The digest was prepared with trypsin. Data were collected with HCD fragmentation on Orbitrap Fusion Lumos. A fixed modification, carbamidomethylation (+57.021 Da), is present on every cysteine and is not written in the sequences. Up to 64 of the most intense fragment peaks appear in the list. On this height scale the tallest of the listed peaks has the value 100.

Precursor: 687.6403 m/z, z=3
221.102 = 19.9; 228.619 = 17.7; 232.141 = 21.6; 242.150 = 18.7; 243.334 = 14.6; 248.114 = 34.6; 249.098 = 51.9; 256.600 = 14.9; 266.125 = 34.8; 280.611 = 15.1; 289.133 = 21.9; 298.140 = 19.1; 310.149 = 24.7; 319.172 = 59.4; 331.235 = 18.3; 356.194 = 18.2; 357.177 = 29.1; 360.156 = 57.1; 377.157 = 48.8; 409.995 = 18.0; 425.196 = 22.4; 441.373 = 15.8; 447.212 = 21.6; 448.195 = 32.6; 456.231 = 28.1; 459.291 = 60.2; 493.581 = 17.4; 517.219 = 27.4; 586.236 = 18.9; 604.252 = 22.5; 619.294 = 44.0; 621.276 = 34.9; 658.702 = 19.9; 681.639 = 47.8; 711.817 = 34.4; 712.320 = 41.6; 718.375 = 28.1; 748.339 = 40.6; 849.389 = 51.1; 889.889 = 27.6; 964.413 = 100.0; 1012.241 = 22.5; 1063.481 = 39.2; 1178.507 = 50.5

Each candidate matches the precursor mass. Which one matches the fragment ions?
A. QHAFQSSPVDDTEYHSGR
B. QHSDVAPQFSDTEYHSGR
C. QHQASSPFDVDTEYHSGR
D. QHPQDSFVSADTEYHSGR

C, sequence QHQASSPFDVDTEYHSGR. Looking at matched b and y ions, we get 12 for A, 12 for B, 14 for C and 11 for D.

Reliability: 99%
Peak assignments: 232.14 [y2] | 319.17 [y3] | 456.23 [y4] | 228.62 [y4^2+] | 619.29 [y5] | 310.15 [y5^2+] | 748.34 [y6] | 849.39 [y7] | 425.20 [y7^2+] | 964.41 [y8] | 1063.48 [y9] | 1178.51 [y10] | 711.82 [y12^2+] | 266.13 [b2] | 889.89 [y16-NH3^2+] | 248.11 [b2-H2O] | 249.10 [b2-NH3] | 377.16 [b3-NH3] | 447.21 [b4-H2O] | 448.20 [b4-NH3] | 621.28 [b6-H2O] | 360.16 [b7-NH3^2+] | 681.64 [precursor-H2O^3+] | 712.32 [y12^2+ iso1]